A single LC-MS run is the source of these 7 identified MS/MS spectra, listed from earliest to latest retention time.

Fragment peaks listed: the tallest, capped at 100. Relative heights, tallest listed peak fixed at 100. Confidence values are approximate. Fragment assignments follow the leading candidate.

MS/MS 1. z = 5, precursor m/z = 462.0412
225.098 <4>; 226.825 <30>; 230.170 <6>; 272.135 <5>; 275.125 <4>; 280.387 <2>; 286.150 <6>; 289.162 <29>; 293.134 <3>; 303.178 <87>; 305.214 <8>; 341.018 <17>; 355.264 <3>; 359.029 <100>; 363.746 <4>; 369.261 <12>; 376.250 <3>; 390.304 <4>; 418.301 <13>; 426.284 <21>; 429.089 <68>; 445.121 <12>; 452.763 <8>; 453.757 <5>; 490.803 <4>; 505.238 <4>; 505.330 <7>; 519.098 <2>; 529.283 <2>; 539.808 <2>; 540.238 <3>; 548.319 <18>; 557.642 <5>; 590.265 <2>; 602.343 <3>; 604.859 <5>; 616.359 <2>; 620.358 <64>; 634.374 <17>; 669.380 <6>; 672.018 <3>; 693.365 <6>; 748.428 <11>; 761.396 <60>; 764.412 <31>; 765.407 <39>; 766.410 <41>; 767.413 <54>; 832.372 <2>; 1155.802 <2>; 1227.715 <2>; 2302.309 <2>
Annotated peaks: y2 +HH 293.134, y7 832.372, b1(2+) +[TMTpro]-K[TMTpro] 369.261, b2(2+) +N 426.284, b3(2+) +E 490.803, b4(2+) +D 548.319, b5(2+) +I 604.859, b6(2+) +E 669.380, b12(3+) 672.018, y2-H2O 275.125, y5-H2O 590.265, b4-NH3(2+) 539.808, intact tag 305.214
Likeliest peptide: [TMTpro]-K[TMTpro]NEDIEHSHTVDHH (90%)
Chemical formula: C86[13C]14H154N26[15N]4O32
Share of listed intensity explained: 11%
Backbone bonds with an ion: 8 of 13

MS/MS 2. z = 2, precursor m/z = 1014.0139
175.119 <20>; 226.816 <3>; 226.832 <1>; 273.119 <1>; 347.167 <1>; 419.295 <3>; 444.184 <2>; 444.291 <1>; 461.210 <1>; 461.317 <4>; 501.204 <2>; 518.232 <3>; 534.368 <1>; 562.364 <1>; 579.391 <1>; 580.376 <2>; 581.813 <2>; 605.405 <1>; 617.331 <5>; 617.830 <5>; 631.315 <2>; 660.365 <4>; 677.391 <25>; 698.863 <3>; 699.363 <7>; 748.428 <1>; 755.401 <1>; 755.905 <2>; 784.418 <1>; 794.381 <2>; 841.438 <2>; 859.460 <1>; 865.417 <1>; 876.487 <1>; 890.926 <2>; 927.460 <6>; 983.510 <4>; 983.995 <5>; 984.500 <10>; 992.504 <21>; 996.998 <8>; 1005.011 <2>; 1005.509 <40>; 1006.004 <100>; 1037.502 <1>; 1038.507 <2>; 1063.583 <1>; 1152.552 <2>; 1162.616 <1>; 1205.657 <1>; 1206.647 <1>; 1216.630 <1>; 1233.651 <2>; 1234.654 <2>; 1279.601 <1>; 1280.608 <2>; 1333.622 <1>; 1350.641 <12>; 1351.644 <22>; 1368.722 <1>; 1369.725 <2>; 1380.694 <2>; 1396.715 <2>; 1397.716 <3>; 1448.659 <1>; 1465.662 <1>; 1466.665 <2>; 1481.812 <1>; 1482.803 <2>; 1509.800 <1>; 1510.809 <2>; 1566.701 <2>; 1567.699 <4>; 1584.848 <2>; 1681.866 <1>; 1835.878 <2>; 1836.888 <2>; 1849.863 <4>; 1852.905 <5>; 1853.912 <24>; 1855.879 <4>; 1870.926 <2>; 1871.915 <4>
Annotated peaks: y1 +R 175.119, y3 +GD 347.167, y4 +N 461.210, y5 +G 518.232, y6 +I 631.315, y7 +Y 794.381, y8 +A 865.417, y10 +TA 1037.502, y12 +QN 1279.601, y13 +A 1350.641, y14 +D 1465.662, b1 +[TMTpro]-R 461.317, b2 +T 562.364, b3 +D 677.391, b4 +A 748.428, b5 +Q 876.487, b8 +NTA 1162.616, b8(2+) 581.813, b9 +A 1233.651, b9(2+) 617.331, b10 +Y 1396.715, b10(2+) 698.863, b11 +I 1509.800, b11(2+) 755.401, b15 1852.905, y2-NH3 273.119, y4-NH3 444.184, y5-NH3 501.204, y13-NH3 1333.622, b3-NH3 660.365, b5-NH3 859.460, b9-NH3 1216.630, b15-NH3 1835.878, a2 534.368, a9 1205.657, a10 1368.722, a11 1481.812, prec-H2O(2+) 1005.011, prec-NH3(2+) 1005.509, b9(2+) M+1 617.830, b9 M+1 1234.654, y12 M+1 1280.608, a10 M+1 1369.725, b10 M+1 1397.716, b11 M+1 1510.809, b15-NH3 M+1 1836.888
Likeliest peptide: [TMTpro]-RTDAQNTAAYIGNGDR (99%)
Chemical formula: C77[13C]7H136N26[15N]2O30
Share of listed intensity explained: 41%
Backbone bonds with an ion: 13 of 15

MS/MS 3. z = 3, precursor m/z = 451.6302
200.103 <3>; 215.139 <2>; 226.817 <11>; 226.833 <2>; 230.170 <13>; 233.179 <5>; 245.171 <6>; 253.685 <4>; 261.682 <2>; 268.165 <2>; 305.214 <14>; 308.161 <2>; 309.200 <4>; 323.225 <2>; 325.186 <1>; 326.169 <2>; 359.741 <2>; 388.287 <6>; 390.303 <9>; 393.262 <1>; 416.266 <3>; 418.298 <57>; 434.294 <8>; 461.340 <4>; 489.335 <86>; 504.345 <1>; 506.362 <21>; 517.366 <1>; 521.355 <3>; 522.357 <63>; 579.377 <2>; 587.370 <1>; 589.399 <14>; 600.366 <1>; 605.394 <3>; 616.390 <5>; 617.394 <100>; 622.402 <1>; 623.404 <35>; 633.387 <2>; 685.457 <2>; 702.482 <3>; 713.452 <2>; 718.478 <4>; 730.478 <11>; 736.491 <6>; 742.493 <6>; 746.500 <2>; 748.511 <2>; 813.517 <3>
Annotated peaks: y2 +AK[TMTpro] 522.357, y2(2+) 261.682, y3 +T 623.404, y4 +L 736.491, b1 +[TMTpro]-L 418.298, b2 +A 489.335, b3 +Q 617.394, b4 +L 730.478, y1-NH3 434.294, y2-H2O 504.345, y3-H2O 605.394, y4-H2O 718.478, y4-H2O(2+) 359.741, b3-NH3 600.366, b4-NH3 713.452, b5-H2O 813.517, a1 390.303, a2 461.340, a3 589.399, a4 702.482, AQ internal 200.103, LT internal 215.139, intact tag 305.214
Likeliest peptide: [TMTpro]-LAQLTAK[TMTpro] (99%)
Chemical formula: C49[13C]14H111N11[15N]4O16
Share of listed intensity explained: 79%
Backbone bonds with an ion: 5 of 6

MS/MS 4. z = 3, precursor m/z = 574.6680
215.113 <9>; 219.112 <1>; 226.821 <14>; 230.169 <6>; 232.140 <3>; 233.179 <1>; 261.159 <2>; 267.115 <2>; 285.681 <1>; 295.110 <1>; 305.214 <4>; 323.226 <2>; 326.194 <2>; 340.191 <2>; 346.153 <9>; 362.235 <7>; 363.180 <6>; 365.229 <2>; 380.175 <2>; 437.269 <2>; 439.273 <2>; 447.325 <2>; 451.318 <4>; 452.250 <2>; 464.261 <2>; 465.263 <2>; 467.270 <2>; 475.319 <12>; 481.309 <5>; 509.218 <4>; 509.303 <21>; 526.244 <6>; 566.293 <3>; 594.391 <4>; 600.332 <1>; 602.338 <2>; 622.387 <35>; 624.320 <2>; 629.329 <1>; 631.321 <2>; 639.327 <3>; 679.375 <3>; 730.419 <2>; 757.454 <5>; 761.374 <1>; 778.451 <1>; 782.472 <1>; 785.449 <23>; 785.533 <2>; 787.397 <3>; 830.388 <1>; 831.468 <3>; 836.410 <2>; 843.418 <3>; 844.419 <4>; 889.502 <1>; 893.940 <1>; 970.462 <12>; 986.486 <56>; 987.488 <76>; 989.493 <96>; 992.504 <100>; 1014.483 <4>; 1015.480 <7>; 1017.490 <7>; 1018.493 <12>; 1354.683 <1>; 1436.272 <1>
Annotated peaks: y2 +GR 232.140, y8 730.419, y9 +T 831.468, b1 +[TMTpro]-M[Oxidation] 452.250, b2 +N 566.293, b3 +I 679.375, b4 +V 778.451, y2-NH3 215.113, intact tag 305.214
Likeliest peptide: [TMTpro]-M[Oxidation]NIVITGGTGLIGR (90%)
Chemical formula: C68[13C]7H133N19[15N]2O22S
Share of listed intensity explained: 5%
Backbone bonds with an ion: 7 of 13
Looks chimeric with: [TMTpro]-GFLYMGR, charge 2, m/z 574.32; its peaks: y3 363.180, b2 509.303, y4 526.244, b3 622.387, y5 639.327, b4 785.449

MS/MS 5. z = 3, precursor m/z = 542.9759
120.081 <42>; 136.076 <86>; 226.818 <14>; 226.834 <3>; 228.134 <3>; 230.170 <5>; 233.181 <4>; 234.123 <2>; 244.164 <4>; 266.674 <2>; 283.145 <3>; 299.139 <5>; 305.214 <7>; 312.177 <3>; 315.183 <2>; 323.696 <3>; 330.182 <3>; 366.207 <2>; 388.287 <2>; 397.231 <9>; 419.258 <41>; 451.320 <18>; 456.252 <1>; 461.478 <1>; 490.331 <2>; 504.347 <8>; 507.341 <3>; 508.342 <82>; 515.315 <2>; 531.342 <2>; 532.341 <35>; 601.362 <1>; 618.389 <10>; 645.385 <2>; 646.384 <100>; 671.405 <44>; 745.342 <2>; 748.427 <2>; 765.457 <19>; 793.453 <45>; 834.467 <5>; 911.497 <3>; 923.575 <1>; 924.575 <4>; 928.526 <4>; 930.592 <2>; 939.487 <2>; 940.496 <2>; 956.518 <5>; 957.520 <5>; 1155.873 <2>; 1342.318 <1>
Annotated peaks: y1 +K[TMTpro] 451.320, y2 +G 508.342, y3 +Y 671.405, y4 +Y 834.467, b1 +[TMTpro]-N 419.258, b2 +L 532.341, b3 +N 646.384, b4 +F 793.453, b5 +Y 956.518, y2-H2O 490.331, b2-NH3 515.315, b5-NH3 939.487, a2 504.347, a3 618.389, a4 765.457, a5 928.526, LN internal 228.134, F immonium 120.081, Y immonium 136.076, intact tag 305.214, b5 M+1 957.520
Likeliest peptide: [TMTpro]-NLNFYYGK[TMTpro] (99%)
Chemical formula: C65[13C]14H117N13[15N]4O19
Share of listed intensity explained: 86%
Backbone bonds with an ion: 7 of 7

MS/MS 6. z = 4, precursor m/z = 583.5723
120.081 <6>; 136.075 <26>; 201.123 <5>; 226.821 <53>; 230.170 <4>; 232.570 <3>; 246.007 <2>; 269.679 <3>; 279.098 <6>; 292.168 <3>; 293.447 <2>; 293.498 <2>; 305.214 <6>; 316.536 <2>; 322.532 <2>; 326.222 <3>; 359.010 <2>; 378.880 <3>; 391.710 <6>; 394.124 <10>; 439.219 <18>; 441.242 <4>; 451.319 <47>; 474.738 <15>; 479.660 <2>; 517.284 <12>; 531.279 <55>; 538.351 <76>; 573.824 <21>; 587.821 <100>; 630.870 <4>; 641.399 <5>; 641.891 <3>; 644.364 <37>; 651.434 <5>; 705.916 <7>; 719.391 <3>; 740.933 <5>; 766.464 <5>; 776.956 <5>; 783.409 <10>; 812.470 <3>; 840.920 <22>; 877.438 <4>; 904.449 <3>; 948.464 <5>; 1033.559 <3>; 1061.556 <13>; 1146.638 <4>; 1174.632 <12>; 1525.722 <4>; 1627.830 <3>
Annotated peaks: y1 +K[TMTpro] 451.319, y2 +S 538.351, y2(2+) 269.679, y3 +L 651.434, y3(2+) 326.222, y4 +D 766.464, b5 877.438, b5(2+) 439.219, b6 +A 948.464, b6(2+) 474.738, b7 +L 1061.556, b7(2+) 531.279, b8 +I 1174.632, b8(2+) 587.821, b9(2+) +I 644.364, b11(2+) +YD 783.409, b12(2+) +D 840.920, a7 1033.559, a8 1146.638, LS internal 201.123, YD internal 279.098, YDD internal 394.124, Y immonium 136.075, intact tag 305.214
Likeliest peptide: [TMTpro]-DRGEDALIIYDDLSK[TMTpro] (99%)
Chemical formula: C90[13C]14H169N21[15N]4O34
Share of listed intensity explained: 74%
Backbone bonds with an ion: 9 of 14

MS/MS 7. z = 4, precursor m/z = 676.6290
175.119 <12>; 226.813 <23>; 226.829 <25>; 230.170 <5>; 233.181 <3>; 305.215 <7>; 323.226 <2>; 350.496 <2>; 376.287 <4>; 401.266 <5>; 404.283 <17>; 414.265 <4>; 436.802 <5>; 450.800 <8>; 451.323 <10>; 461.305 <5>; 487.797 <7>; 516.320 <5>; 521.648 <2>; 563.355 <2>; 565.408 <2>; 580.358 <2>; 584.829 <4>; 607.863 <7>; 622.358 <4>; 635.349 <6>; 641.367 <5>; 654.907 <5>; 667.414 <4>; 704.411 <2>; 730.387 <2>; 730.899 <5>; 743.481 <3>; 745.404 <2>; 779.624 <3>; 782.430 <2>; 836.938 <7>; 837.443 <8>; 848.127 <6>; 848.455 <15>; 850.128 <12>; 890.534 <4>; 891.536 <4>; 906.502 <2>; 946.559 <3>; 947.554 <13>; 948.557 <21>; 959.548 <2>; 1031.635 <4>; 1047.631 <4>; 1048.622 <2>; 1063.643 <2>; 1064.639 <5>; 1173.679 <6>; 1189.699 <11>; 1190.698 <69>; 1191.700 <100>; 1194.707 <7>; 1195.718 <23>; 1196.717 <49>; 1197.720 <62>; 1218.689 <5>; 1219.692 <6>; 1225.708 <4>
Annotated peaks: y1 +R 175.119, y5 635.349, y7(2+) +K[TMTpro]F 607.863, y9(2+) +MD 730.899, y11(2+) +PD 836.938, b5(2+) 401.266, b6(2+) +V 450.800, b7 +M 1031.635, b7(2+) 516.320, b9(2+) +PD 622.358, b11(2+) +MD 745.404, b12(3+) +K[TMTpro] 641.367, y7-H2O 1196.717, b9-H2O 1225.708, intact tag 305.215, y11(2+) M+1 837.443, y7-H2O M+1 1197.720
Likeliest peptide: [TMTpro]-RGVLAVMPDMDK[TMTpro]FPYTVR (90%)
Chemical formula: C110[13C]14H201N27[15N]4O31S2
Share of listed intensity explained: 30%
Backbone bonds with an ion: 8 of 17

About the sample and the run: Proteolysis was carried out with trypsin. The mass spectrometer was Orbitrap Fusion Lumos.